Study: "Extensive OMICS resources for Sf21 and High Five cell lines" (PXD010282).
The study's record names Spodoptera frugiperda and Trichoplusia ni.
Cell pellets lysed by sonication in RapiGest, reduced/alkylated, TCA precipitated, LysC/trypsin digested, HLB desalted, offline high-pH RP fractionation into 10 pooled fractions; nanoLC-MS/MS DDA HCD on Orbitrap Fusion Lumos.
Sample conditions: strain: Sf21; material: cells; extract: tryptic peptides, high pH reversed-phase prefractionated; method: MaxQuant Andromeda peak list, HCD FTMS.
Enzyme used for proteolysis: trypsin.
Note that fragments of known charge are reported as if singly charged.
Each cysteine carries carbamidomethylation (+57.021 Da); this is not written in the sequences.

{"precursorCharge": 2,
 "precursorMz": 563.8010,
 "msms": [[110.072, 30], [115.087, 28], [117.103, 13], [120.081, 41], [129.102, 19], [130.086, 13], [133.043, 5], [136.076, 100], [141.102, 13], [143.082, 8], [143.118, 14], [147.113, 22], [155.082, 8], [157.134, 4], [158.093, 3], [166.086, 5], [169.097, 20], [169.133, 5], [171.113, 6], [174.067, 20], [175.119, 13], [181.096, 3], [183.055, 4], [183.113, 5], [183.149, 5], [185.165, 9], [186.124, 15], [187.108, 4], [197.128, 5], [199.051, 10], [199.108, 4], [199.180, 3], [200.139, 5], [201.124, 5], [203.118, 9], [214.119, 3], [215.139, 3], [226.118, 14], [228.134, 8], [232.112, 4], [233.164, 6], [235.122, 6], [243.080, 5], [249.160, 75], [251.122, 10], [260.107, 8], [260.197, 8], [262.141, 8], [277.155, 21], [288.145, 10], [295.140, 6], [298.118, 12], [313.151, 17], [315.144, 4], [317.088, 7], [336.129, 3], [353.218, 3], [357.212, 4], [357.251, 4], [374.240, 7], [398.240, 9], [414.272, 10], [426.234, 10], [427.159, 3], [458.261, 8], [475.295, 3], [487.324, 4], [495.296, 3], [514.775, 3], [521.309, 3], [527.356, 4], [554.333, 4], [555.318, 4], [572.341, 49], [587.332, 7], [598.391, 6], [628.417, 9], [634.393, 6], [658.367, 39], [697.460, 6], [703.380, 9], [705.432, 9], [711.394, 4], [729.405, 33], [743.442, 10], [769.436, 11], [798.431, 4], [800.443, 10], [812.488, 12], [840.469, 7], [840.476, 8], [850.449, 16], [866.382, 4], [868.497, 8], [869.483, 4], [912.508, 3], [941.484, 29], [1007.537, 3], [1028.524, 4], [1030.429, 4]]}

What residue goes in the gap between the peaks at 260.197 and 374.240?
With a residue mass of 114.043, asparagine (N) matches the gap of 114.043.

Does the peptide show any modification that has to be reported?
None.

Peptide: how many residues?
Residue count: 9.

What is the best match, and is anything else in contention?
YIFMPTNLK
Estimated confidence: 99%
Not ruled out: nothing close

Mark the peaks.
{"F immonium": 120.081, "y1-H2O": 129.102, "y1-NH3": 130.086, "Y immonium": 136.076, "y1": 147.113, "a2": 249.160, "y2": 260.197, "b2": 277.155, "int. PTN-H2O": 295.140, "int. PTN": 313.151, "y3-NH3": 357.212, "y3": 374.240, "int. PTNL": 426.234, "y4-NH3": 458.261, "y5-H2O": 554.333, "y5-NH3": 555.318, "y5": 572.341, "y6": 703.380, "y7": 850.449}

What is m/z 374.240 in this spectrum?
Identity of m/z 374.240: y3 - the last 3 residues (NLK), charge 1+.

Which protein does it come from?
SFRICE_017301 (LOC118274282, A0A2H1W1Z1, Spodoptera frugiperda), residues 82 to 90.

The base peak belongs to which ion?
Ion Y immonium is the peak at m/z 136.076: the immonium ion of tyrosine.